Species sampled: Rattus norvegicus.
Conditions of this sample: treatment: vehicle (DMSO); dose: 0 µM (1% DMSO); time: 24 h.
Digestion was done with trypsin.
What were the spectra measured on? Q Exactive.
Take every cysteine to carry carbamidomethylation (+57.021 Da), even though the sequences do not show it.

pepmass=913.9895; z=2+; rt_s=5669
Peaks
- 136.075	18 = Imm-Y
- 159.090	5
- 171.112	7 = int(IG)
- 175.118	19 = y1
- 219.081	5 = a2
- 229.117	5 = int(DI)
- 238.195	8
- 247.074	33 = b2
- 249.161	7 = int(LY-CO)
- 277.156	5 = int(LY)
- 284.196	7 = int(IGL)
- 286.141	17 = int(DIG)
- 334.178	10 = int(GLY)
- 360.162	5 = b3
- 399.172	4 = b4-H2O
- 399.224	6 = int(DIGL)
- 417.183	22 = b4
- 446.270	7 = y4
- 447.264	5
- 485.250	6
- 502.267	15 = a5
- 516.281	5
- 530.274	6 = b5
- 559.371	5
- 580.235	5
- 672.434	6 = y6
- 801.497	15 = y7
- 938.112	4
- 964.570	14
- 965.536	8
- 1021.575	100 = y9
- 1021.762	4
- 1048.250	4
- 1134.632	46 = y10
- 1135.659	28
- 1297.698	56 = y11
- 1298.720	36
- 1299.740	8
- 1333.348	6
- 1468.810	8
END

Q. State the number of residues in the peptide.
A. Peptide length = 16 residues.

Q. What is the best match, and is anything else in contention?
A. MDIGLYLGYELLSAIR, probability 99%

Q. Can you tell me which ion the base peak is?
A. m/z 1021.575 is identified as y9, representing the last 9 residues (GYELLSAIR), charge 1+.

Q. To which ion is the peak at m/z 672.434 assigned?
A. The annotation at m/z 672.434 is y6, which stands for the last 6 residues (LLSAIR), charge 1+.